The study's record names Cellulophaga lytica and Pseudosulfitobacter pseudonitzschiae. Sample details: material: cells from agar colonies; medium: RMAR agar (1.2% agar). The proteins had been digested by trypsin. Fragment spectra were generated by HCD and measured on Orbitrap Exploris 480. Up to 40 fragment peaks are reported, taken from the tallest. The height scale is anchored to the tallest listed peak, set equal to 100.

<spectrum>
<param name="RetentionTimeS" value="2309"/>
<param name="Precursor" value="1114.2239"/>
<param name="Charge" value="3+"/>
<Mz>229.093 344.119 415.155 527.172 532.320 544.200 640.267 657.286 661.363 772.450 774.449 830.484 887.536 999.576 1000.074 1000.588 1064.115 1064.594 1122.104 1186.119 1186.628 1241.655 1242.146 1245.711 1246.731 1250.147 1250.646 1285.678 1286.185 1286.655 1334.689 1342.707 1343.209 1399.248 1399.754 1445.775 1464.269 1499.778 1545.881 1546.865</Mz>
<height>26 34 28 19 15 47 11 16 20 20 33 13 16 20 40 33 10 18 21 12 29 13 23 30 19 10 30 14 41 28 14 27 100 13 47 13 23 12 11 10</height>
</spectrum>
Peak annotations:
b2 229.09
b3 344.12
b4 415.16
b5-NH3 527.17
y5 532.32
b5 544.20
b6-NH3 640.27
b6 657.29
y6 661.36
y7 774.45
y8 887.54
y19²⁺ 999.58
y19²⁺ M+1 1000.07
y22²⁺ 1186.12
y22²⁺ M+1 1186.63
y23-NH3²⁺ 1241.66
y12 1245.71
y23²⁺ 1250.15
y23²⁺ M+1 1250.65
y24²⁺ 1285.68
y24²⁺ M+1 1286.19
y25²⁺ 1342.71
y26²⁺ 1399.25
y15 1545.88
Matches:
1) NNDAEINAQEDEPLEINSVSSALIIEGATRK (0.99)
Theoretical neutral mass: 3339.6430 Da
Precursor error: +2.0 ppm
Share of listed intensity explained: 58%
Cleavages seen: 15 of 30
Species: Cellulophaga lytica
Observed mass: 3339.650 Da
Order not fixed by the main ion series: E10-E12, P13-I16, N17-V19, S20-L23, G27-K31